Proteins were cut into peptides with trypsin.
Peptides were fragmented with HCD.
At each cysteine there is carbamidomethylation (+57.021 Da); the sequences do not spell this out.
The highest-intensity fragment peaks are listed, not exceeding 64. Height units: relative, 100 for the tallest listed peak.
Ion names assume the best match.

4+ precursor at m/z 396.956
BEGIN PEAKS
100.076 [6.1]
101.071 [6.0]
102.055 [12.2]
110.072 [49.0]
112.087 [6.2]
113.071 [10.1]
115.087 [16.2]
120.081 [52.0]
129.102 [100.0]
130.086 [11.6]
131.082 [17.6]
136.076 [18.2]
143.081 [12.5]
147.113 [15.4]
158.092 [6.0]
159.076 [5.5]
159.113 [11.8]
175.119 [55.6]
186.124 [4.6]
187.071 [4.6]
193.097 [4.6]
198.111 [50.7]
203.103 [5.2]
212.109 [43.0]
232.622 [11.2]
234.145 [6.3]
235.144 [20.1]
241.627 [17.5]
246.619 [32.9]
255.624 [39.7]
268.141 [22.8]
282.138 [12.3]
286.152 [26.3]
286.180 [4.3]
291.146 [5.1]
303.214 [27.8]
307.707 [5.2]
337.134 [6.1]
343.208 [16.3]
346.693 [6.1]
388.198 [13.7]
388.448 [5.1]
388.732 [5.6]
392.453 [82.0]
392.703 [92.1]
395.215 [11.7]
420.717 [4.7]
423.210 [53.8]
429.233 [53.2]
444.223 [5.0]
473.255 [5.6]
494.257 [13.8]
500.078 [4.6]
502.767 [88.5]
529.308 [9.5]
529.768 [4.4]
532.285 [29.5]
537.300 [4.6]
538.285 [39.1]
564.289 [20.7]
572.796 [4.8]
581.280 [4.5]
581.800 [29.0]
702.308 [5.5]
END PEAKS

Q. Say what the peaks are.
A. 175.119 = y1; 303.214 = y2; 529.308 = y4; 343.208 = y5++; 429.233 = y7++; 502.767 = y8++; 538.285 = y9++; 581.800 = y10++; 388.198 = y10+++; 286.152 = b2; 423.210 = b3; 212.109 = b3++; 255.624 = b4++; 581.280 = b5; 291.146 = b5++; 158.092 = y1-NH3; 420.717 = y7-NH3++; 494.257 = y8-NH3++; 529.768 = y9-NH3++; 572.796 = y10-H2O++; 268.141 = b2-H2O; 203.103 = b3-H2O++; 246.619 = b4-H2O++; 282.138 = b5-H2O++; 395.215 = a3; 392.453 = precursor-H2O++++; 392.703 = precursor-NH3++++; 131.082 = internal SA-CO; 159.076 = internal SA; 102.055 = imm E; 110.072 = imm H; 112.087 = imm R-NH3; 120.081 = imm F

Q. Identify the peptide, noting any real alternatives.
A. REHSAFGDRPEKR
Confidence: confident

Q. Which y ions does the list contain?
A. y1, y2, y4, y5, y7, y8, y9 and y10.

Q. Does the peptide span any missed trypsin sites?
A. Missed sites: 2, after R1 and K12.

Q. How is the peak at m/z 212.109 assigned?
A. What appears at m/z 212.109 is b3++, namely the first 3 residues (REH), charge 2+.

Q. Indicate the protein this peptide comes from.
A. Protein transport protein Sec16A (SEC16A, O15027), residues 1302 to 1314.